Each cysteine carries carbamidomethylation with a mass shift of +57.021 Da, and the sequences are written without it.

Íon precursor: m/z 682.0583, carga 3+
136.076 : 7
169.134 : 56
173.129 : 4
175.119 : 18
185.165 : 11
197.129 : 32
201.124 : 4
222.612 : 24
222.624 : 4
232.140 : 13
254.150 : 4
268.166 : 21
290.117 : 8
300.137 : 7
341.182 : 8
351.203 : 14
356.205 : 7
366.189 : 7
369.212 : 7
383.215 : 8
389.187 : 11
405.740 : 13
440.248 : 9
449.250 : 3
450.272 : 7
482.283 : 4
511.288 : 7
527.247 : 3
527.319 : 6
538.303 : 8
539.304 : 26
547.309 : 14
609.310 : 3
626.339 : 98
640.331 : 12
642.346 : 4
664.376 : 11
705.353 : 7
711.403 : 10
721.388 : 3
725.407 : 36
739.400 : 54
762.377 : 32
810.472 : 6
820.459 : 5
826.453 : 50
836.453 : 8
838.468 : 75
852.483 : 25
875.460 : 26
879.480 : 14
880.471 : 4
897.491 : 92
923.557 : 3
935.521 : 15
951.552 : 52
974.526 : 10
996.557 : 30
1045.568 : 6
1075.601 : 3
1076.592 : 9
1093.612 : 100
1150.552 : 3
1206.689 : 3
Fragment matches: [(175.119, "y1"), (383.215, "y3"), (482.283, "y4"), (539.304, "y5"), (626.339, "y6"), (725.407, "y7"), (826.453, "y8"), (897.491, "y9"), (449.250, "y9(2+)"), (996.557, "y10"), (1093.612, "y11"), (547.309, "y11(2+)"), (1206.689, "y12"), (197.129, "b2"), (440.248, "b4"), (511.288, "b5"), (739.400, "b7"), (838.468, "b8"), (951.552, "b9"), (935.521, "b19(2+)"), (366.189, "y3-17"), (609.310, "y6-17"), (879.480, "y9-18"), (880.471, "y9-17"), (1075.601, "y11-18"), (1076.592, "y11-17"), (538.303, "y11-18(2+)"), (721.388, "b7-18"), (820.459, "b8-18"), (169.134, "a2"), (711.403, "a7"), (810.472, "a8"), (923.557, "a9"), (173.129, "int TV-28"), (201.124, "int TV"), (268.166, "int PVA"), (341.182, "int PDK"), (369.212, "int PVAT"), (527.247, "int PDKAD"), (640.331, "int PDKADL")]
Peptide call: VPDKADLVIPVATVSGVHAR
Match probability: 99%
PTMs: none
Molecular formula: C91H154N26O27
Calculated monoisotopic mass: 2043.1477 Da
Precursor mass error: +2.6 ppm
Backbone bonds with an ion: 15 of 19
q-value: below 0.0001
Species: Cajanus cajan
Precursor neutral mass: 2043.153 Da
Residues whose order the peaks leave open: V1-P2, D3-K4, D6-L7, H18-A19
Likely interfering peptide: VSMAVIGTISGDGR, 2+, precursor 681.86. Ions: y2 232.140, b4 389.187, y7 705.353, y8 762.377, y9 875.460, y10 974.526, y11 1045.568

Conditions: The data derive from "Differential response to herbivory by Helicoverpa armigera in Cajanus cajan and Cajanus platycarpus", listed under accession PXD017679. The specimen is from Cajanus cajan. Proteins were cut into peptides with trypsin. The experiment used Q Exactive HF as its mass spectrometer.